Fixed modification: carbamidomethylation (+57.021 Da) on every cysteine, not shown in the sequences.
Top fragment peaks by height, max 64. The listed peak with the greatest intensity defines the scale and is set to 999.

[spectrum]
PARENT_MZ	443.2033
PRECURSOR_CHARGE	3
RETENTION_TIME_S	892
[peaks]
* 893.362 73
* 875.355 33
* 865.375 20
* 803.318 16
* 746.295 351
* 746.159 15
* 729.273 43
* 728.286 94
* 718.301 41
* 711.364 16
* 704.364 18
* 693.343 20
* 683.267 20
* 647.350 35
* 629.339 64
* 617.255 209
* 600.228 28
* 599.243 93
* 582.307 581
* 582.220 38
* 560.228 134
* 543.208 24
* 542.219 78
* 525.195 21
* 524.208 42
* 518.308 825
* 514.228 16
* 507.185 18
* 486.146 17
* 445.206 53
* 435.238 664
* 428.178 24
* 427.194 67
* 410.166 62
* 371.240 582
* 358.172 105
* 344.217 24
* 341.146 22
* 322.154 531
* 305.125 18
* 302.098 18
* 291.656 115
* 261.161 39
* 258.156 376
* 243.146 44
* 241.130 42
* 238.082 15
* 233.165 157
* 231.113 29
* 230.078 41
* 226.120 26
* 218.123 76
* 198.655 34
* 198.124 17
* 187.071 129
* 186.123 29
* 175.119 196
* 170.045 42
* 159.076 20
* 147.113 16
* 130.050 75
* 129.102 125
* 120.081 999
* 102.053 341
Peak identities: 175.119 is y1, 322.154 is y2, 435.238 is y3, 218.123 is y3^2, 582.307 is y4, 291.656 is y4^2, 243.146 is b2, 358.172 is b3, 445.206 is b4, 560.228 is b5, 617.255 is b6, 746.295 is b7, 893.362 is b8, 258.156 is y2-CH4SO, 305.125 is y2-NH3, 371.240 is y3-CH4SO, 186.123 is y3-CH4SO^2, 518.308 is y4-CH4SO, 647.350 is y5-CH4SO, 693.343 is y5-H2O, 226.120 is b2-NH3, 341.146 is b3-NH3, 427.194 is b4-H2O, 428.178 is b4-NH3, 542.219 is b5-H2O, 543.208 is b5-NH3, 599.243 is b6-H2O, 600.228 is b6-NH3, 728.286 is b7-H2O, 729.273 is b7-NH3, 875.355 is b8-H2O, 718.301 is a7, 159.076 is internal GE-CO, 187.071 is internal GE, 230.078 is internal ND, 233.165 is internal FI-CO, 261.161 is internal FI, 302.098 is internal N[Deamidated]GE, 120.081 is imm F
Call: KNDSN[Deamidated]GEFIM[Oxidation]R
Probability correct: 99%
Other candidates: none
Mods: deamidation on N5 and oxidation on M10; Chemical formula: C54H86N16O21S; Monoisotopic mass: 1326.5874 Da; Error: +0.5 ppm; Matched intensity: 86%; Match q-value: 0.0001; Order taken from the database: K1-N2

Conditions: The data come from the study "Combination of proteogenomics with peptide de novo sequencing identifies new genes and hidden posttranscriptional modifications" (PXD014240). The sample was taken from Sordaria macrospora. Recorded for this sample: strain: R19027 (wild type); genotype: wild type; genome: PRJNA391581; material: mycelium; time: 7 days; medium: BMM liquid medium; method: trypsin digestion, pH 8. Digestion protease: trypsin.